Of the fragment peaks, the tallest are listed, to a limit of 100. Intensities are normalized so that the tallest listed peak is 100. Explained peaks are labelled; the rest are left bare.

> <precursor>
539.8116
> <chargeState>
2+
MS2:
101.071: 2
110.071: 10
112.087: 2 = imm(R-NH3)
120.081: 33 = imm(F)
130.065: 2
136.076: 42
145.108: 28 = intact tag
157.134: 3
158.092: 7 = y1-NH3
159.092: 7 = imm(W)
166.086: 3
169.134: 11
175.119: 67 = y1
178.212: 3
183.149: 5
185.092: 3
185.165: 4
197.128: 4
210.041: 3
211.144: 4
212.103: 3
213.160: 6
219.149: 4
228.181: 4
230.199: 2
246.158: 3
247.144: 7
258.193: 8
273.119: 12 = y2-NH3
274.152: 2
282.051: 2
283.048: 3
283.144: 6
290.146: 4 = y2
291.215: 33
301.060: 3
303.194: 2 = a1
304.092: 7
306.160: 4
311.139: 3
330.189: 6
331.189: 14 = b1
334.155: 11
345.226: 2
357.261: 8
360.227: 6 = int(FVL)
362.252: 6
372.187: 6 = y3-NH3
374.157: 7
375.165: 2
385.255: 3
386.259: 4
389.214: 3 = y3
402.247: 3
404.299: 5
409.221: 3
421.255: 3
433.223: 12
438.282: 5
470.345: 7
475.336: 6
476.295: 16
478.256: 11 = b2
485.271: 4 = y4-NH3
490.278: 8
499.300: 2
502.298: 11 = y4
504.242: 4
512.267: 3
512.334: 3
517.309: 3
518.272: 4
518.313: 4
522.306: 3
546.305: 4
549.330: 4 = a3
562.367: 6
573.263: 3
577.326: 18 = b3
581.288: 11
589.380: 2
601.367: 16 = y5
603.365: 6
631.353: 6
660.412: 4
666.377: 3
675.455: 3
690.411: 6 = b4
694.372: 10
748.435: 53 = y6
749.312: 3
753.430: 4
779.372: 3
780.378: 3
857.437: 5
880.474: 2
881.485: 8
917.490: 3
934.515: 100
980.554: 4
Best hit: [+144.1021]-WFVLVDR (prob. 99%)
Mods: an iTRAQ 4-plex tag on the N-terminus
Monoisotopic mass: 1077.6093 Da
Error: -0.6 ppm
Cleavages seen: 6 of 6
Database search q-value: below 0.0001
Protein match: Pleckstrin homology domain-containing family A member 6 (Plekha6, Q7TQG1)
Species: Mus musculus
Order taken from the database: none

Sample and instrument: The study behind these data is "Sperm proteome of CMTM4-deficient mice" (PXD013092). The sample was prepared from Mus musculus. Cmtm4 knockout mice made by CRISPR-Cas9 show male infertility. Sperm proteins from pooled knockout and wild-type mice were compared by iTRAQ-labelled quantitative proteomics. Pooled sperm proteins reduced with DTT, alkylated with iodoacetamide, trypsin digested overnight, iTRAQ labelled; analysed on a Q Exactive. Sample conditions: material: sperm; itraq mix: Cmtm4 knockout and wild type. Peptides were generated by digestion with trypsin. The peptides were measured on Q Exactive.